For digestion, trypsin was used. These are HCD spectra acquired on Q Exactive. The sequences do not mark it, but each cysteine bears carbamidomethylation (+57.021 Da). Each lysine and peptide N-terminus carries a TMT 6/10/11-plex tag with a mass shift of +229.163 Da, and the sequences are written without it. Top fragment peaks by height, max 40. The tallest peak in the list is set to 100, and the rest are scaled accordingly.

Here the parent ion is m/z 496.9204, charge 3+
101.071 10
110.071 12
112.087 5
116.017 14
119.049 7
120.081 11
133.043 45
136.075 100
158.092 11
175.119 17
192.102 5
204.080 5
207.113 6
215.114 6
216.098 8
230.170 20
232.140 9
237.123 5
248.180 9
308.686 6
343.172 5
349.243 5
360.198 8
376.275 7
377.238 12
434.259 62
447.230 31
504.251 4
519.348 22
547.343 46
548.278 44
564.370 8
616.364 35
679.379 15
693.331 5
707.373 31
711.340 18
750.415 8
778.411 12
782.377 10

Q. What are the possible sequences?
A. FGLCAYTSQGR (99%)

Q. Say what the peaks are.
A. 175.119: y1 +R; 232.140: y2 +G; 360.198: y3 +Q; 447.230: y4 +S; 548.278: y5 +T; 711.340: y6 +Y; 782.377: y7 +A; 377.238: b1 +F; 434.259: b2 +G; 547.343: b3 +L; 707.373: b4 +C; 778.411: b5 +A; 158.092: y1-17; 215.114: y2-17; 343.172: y3-17; 693.331: y6-18; 349.243: a1; 519.348: a3; 679.379: a4; 750.415: a5; 216.098: internal SQ; 101.071: Q immonium; 112.087: R-17 immonium; 120.081: F immonium; 133.043: C(cam) immonium; 136.075: Y immonium; 230.170: cleaved tag

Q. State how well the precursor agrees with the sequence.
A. Calc. m/z 496.9204, error 0.0 ppm.

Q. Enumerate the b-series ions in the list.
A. b1, b2, b3, b4 and b5.

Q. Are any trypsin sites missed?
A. Zero missed sites.